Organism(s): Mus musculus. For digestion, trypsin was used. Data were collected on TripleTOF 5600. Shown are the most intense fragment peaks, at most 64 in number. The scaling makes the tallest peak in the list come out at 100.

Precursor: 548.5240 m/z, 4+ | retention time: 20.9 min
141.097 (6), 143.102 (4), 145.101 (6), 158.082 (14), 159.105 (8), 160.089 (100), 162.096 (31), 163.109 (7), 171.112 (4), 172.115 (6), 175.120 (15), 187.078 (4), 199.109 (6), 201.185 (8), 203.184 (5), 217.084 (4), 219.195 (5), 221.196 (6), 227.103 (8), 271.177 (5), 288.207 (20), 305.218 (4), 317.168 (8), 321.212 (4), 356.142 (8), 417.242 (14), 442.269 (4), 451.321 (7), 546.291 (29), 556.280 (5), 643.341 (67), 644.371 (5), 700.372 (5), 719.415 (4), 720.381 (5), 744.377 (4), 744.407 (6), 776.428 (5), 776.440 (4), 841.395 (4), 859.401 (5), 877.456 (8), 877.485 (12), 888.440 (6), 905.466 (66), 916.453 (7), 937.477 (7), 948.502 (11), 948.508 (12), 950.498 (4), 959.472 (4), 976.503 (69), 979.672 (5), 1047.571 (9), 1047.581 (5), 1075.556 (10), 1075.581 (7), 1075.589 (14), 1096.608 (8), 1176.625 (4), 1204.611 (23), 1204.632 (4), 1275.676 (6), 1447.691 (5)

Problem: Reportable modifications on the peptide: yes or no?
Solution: Yes; an iTRAQ 8-plex tag on the N-terminus.

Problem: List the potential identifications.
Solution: {"(+304.21)-REEGEAVEAGDTPEELR": 0.99}

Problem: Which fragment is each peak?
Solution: 175.120 y1, 288.207 y2, 417.242 y3, 546.291 y4, 643.341 y5, 744.377 y6, 859.401 y7, 916.453 y8, 776.428 b4, 905.466 b5, 976.503 b6, 1075.581 b7, 1204.611 b8, 1447.691 b11, 271.177 y2-NH3, 841.395 y7-H2O, 888.440 b5-NH3, 959.472 b6-NH3, 948.508 a6, 1047.581 a7, 1176.625 a8, 171.112 internal AV, 199.109 internal TP, 217.084 internal DT, 227.103 internal PE

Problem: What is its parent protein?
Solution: Tyrosine-protein phosphatase non-receptor type 23 (Ptpn23, Q6PB44), residues 733 to 749.

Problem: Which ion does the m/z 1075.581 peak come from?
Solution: It is b7 at m/z 1075.581: the first 7 residues (REEGEAV), charge 1+.

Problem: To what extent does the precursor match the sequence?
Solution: The expected m/z is 548.5250, making the error -1.7 ppm.